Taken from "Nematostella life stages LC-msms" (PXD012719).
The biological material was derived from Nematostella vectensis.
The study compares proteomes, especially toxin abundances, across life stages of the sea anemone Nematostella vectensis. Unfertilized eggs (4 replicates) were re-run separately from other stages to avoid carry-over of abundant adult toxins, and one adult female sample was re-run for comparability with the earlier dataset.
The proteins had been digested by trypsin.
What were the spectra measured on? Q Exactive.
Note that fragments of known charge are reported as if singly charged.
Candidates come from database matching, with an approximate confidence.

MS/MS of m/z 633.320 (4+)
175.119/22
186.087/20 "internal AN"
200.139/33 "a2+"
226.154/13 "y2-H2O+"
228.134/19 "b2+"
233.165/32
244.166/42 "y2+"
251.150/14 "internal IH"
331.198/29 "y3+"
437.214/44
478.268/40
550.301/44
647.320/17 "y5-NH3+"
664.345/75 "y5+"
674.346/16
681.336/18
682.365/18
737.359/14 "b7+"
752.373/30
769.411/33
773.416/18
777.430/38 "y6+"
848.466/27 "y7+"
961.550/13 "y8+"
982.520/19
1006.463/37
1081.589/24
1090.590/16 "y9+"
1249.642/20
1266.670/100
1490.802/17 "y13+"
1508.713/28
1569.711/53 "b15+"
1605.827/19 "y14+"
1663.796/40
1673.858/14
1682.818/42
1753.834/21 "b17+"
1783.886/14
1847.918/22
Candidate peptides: {"NIIHGSDSTDSANKEIALWFSPK": "almost certain"}
Chemical formula: C112H172N30O37; Monoisotopic mass: 2529.2500 Da; Backbone bonds with an ion: 11 of 22; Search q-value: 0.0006; Protein match: nucleoside-diphosphate kinase (NEMVEDRAFT_v1g115087, A7SE67); Protein positions: 127-149; Observed mass: 2529.251 Da